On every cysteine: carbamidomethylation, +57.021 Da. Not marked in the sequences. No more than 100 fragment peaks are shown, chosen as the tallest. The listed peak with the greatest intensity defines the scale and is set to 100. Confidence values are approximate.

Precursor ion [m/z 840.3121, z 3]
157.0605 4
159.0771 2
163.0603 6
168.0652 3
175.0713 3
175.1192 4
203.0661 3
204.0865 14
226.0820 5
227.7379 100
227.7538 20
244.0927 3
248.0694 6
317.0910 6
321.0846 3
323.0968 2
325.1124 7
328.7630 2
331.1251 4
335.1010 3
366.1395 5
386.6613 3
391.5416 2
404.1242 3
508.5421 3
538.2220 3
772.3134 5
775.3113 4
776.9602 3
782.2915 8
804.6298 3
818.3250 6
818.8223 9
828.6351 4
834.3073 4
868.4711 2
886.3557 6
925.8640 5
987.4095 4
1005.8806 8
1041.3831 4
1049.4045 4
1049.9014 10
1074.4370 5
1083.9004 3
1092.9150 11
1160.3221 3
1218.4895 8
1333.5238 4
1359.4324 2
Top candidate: SSCSSCSQSGSADGSSTNGCNHER
Estimated probability: 0.99
Mods: only the fixed ones
Calculated monoisotopic mass: 2517.9139 Da
Matched intensity: 39%
Bonds covered: 13 of 23
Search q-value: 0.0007
Residues whose order the peaks leave open: S7-Q8, S9-A12, G14-S15, G19-E23
Fragment assignments: b2-H2O at 157.0605; b2 at 175.0713; y1 at 175.1192; ADG internal at 244.0927; b3-H2O at 317.0910; GSAD internal at 331.1251; b3 at 335.1010; y6(2+) at 386.6613; b4-H2O at 404.1242; y6 at 772.3134; y22(3+) at 782.2915; y16(2+) at 818.3250; y16(2+)+i at 818.8223; precursor-H2O(3+) at 834.3073; y7 at 886.3557; y18(2+) at 925.8640; y8 at 987.4095; y19(2+) at 1005.8806; y20(2+) at 1049.4045; y20(2+)+i at 1049.9014; y9 at 1074.4370; y21-H2O(2+) at 1083.9004; y21(2+) at 1092.9150; y11 at 1218.4895; y12 at 1333.5238

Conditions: The peptides come from proteins digested with trypsin. Acquired with HCD fragmentation.